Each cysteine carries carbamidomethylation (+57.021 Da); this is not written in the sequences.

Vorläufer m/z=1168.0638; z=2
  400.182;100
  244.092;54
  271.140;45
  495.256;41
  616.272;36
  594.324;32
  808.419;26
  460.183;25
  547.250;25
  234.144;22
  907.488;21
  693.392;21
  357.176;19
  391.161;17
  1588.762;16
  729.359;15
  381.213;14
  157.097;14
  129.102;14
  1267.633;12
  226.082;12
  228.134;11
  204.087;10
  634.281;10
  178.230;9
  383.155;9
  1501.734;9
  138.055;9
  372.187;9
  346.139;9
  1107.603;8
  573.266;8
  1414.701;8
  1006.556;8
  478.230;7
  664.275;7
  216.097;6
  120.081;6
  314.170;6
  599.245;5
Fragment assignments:
y2	234.144
y3	381.213
y4	495.256
y5	594.324
y6	693.392
y7	808.419
y8	907.488
y9	1006.556
y10	1107.603
y11	1267.633
y12	1414.701
y13	1501.734
y14	1588.762
b1	157.097
b2	271.140
b3	400.182
b4	547.250
b5	634.281
y4-NH3	478.230
b3-NH3	383.155
b5-H2O	616.272
b6-H2O	729.359
a1	129.102
a3	372.187
internal NE-CO	216.097
internal NE-H2O	226.082
internal NE	244.092
internal VVD	314.170
internal NEF	391.161
immonium F	120.081
Top hit: (+43.01)-INEFSISSFCTVVDVVNFSK
Estimated confidence: 90%
Could also be: none close
Molecular formula: C104H159N25O34S
Monoisotopic mass: 2334.1202 Da
Error: -3.1 ppm
Organism: Homo sapiens
Order taken from the database: S19-K20

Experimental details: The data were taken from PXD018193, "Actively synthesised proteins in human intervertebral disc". Organism of origin: Homo sapiens. Conditions of this sample: material: annulus fibrosus; treatment: ex vivo explant culture with heavy arginine and lysine in hypoxia (1% oxygen); time: 7 days; medium: arginine- and lysine-free alpha-MEM with 10% dialysed FBS, Arg6 and Lys4. Proteolysis: trypsin. Instrument: Orbitrap Fusion Lumos (fragmentation by HCD).